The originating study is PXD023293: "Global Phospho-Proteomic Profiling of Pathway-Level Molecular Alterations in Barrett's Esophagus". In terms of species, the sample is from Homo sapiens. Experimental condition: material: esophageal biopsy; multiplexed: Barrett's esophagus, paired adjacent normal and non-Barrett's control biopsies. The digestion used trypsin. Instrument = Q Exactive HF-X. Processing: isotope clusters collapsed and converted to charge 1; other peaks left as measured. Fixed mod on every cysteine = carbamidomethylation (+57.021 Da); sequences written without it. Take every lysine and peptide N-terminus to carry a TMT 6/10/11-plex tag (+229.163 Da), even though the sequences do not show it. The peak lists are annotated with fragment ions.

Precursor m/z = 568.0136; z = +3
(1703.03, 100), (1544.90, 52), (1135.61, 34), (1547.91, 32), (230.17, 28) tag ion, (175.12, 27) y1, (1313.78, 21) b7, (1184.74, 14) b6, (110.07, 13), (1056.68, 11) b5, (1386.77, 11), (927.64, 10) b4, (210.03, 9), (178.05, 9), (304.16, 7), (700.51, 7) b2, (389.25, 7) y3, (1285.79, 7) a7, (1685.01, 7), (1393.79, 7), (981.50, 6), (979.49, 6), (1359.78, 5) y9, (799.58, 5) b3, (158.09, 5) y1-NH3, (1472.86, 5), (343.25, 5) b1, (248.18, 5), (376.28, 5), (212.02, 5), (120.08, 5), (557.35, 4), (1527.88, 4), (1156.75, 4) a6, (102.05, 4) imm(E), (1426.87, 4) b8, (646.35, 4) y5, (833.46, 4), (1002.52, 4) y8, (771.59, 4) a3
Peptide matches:
- LKVQEQELTR (prob. 99%)
PTMs: only the fixed ones
Monoisotopic mass: 1701.0191 Da
Precursor mass error: -0.1 ppm
Matched intensity: 35%
Cleavages seen: 9 of 9
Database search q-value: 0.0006
Source protein: Desmoplakin (DSP, P15924)
Position in protein: 1528-1537
Protein's organism: Homo sapiens
Measured neutral mass: 1701.019 Da
Order taken from the database: none